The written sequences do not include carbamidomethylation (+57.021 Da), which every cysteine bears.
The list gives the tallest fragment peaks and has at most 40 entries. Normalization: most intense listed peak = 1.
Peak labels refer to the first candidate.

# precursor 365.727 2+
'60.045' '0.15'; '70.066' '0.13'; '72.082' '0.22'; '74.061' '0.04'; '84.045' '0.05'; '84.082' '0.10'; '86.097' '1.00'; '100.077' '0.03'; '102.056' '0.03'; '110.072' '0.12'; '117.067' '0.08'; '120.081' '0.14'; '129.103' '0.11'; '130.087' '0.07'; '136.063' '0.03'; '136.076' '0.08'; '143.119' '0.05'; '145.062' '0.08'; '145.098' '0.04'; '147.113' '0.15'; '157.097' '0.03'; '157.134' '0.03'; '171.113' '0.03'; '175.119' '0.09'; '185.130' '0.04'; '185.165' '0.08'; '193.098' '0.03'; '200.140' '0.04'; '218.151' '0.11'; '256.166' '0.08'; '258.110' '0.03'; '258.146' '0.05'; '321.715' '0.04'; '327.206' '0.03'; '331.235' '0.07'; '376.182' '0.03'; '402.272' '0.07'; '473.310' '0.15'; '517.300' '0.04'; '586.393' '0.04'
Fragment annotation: 147.113 (y1) | 218.151 (y2) | 331.235 (y3) | 402.272 (y4) | 473.310 (y5) | 586.393 (y6) | 145.062 (b2) | 258.146 (b3) | 129.103 (y1-H2O) | 130.087 (y1-NH3) | 200.140 (y2-H2O) | 60.045 (a1) | 117.067 (a2) | 143.119 (internal GL-CO) | 157.134 (internal LA-CO) | 171.113 (internal GL) | 185.130 (internal LA) | 256.166 (internal LAA) | 327.206 (internal AALA) | 84.082 (imm(K-NH3)) | 86.097 (imm(L/I))
Proposed sequence: SGLAALAK
Reliability: confident, 99%
Modifications: none; Chemical formula: C32H59N9O10; Cleavages seen: 6 of 7

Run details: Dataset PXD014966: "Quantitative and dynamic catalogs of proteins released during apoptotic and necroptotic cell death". The sample originates from Homo sapiens. Recorded for this sample: time: 1 h; method: label-free. Digestion was done with trypsin. Fragmentation was done with HCD.